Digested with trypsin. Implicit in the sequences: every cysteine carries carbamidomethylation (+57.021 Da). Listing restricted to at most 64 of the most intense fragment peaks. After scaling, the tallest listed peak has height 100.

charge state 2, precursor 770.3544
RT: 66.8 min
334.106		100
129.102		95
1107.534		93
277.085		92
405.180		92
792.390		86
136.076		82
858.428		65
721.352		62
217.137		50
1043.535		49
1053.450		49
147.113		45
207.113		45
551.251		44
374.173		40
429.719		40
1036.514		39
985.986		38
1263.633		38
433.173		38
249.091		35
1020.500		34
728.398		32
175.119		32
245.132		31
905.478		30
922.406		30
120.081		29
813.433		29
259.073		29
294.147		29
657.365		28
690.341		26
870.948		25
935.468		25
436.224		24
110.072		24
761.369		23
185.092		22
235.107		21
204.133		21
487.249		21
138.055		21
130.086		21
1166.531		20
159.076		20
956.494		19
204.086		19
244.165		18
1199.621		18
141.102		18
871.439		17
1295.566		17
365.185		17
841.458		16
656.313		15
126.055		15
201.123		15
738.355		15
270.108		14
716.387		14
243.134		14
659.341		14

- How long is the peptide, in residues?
  Length: 15 residues.

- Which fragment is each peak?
  y1-H2O at 129.102, y1-NH3 at 130.086, y1 at 147.113, a2 at 249.091, b2-H2O at 259.073, b3-CH4SO at 270.108, b2 at 277.085, y2 at 294.147, b3 at 334.106, y3 at 365.185, a4 at 405.180, b4 at 433.173, y4 at 436.224, y5-CH4SO at 487.249, y5 at 551.251, y7 at 721.352, y8-CH4SO at 728.398, precursor-CH4SO++ at 738.355, y8 at 792.390, y9 at 905.478, y10 at 1020.500, y11-CH4SO at 1043.535, y11 at 1107.534, y13-CH4SO at 1199.621, y13 at 1263.633

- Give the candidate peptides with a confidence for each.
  {"M[Oxidation]EGVSDIAGIDAAM[Oxidation]K": "99%"}

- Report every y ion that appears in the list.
  y1, y2, y3, y4, y5, y7, y8, y9, y10, y11 and y13.

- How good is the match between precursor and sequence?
  Theoretical m/z = 770.3551, thus error = -0.9 ppm.

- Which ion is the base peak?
  m/z 334.106 corresponds to b3, i.e. the first 3 residues (MEG), charge 1+.